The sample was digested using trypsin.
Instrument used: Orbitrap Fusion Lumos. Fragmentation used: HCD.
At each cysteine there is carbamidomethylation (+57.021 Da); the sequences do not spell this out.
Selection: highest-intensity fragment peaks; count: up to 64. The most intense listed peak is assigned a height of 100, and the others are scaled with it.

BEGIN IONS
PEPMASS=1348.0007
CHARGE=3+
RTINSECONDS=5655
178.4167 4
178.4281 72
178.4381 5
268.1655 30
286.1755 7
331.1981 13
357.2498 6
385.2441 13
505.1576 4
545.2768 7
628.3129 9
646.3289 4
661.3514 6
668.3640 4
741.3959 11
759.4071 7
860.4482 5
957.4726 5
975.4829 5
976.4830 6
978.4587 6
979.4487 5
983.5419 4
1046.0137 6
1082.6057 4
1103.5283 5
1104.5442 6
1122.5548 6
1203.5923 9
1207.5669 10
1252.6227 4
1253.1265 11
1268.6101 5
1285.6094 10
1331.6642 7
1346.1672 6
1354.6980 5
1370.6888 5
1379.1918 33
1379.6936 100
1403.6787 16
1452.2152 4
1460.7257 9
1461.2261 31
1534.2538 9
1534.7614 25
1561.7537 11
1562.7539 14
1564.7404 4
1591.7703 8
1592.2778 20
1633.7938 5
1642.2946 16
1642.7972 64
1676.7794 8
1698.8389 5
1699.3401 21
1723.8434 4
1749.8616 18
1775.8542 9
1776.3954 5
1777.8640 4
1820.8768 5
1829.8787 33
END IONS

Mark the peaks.
ion	m/z
y3	331.20
y6	661.35
y9	978.46
y11	1207.57
y13	1403.68
y15	1561.75
y16	1676.78
y17	1775.85
y23 2+	1252.62
y26 2+	1379.19
y27 2+	1460.73
y28 2+	1534.25
y29 2+	1591.77
y30 2+	1642.29
y31 2+	1698.84
b3	286.18
b4	385.24
b5	545.28
b6	646.33
b7	759.41
b8	860.45
b9	975.48
b10	1122.55
b11	1285.61
y26-NH3 2+	1370.69
y27-NH3 2+	1452.22
y30-NH3 2+	1633.79
y33-NH3 2+	1820.88
b3-H2O	268.17
b6-H2O	628.31
b7-H2O	741.40
b9-H2O	957.47
b10-H2O	1104.54
a4	357.25
b9 iso1	976.48
y23 2+ iso1	1253.13
y26 2+ iso1	1379.69
y27 2+ iso1	1461.23
y28 2+ iso1	1534.76
y15 iso1	1562.75
y29 2+ iso1	1592.28
y31 2+ iso1	1699.34

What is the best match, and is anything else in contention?
ATLVCTITDFYPGVVTVDWKVDGTPVTQGMETTQPSK
Conf.: 99%
Close rivals: nothing close

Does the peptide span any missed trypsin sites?
missed=1; after K20.